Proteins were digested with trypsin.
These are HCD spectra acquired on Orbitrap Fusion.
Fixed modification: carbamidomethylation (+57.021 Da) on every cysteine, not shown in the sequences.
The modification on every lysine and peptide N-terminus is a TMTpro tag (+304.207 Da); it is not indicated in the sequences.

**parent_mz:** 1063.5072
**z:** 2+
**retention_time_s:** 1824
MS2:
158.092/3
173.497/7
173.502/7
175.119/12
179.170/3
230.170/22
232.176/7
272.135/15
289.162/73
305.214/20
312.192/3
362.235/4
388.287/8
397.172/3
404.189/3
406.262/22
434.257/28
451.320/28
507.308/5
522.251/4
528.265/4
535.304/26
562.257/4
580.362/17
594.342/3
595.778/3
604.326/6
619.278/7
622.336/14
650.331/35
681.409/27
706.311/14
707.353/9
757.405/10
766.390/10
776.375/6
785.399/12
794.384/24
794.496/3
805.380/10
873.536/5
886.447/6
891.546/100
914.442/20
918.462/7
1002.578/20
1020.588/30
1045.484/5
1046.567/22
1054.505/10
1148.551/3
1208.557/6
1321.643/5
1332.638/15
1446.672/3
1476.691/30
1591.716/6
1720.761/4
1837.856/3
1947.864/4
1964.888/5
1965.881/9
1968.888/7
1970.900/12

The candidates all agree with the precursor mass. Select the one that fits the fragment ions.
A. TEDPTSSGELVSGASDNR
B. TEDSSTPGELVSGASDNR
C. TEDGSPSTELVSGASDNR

C, peptide TEDGSPSTELVSGASDNR. Compare the matched b and y ions: 17 for A, 17 for B and 21 for C.

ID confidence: 99%
Assignments: 158.092 = y1-17, 175.119 = y1, 272.135 = y2-17, 289.162 = y2, 305.214 = cleaved tag, 404.189 = y3, 406.262 = b1, 507.308 = a2, 528.265 = PSTEL internal, 535.304 = b2, 562.257 = y5, 619.278 = y6, 622.336 = a3, 650.331 = b3, 706.311 = y7, 707.353 = b4, 766.390 = a5, 776.375 = b5-18, 794.384 = b5, 805.380 = y8, 918.462 = y9, 1054.505 = prec-18(2+), 1148.551 = y11, 1208.557 = b9, 1321.643 = b10, 1332.638 = y13, 1476.691 = y15, 1591.716 = y16, 1720.761 = y17, 1837.856 = b16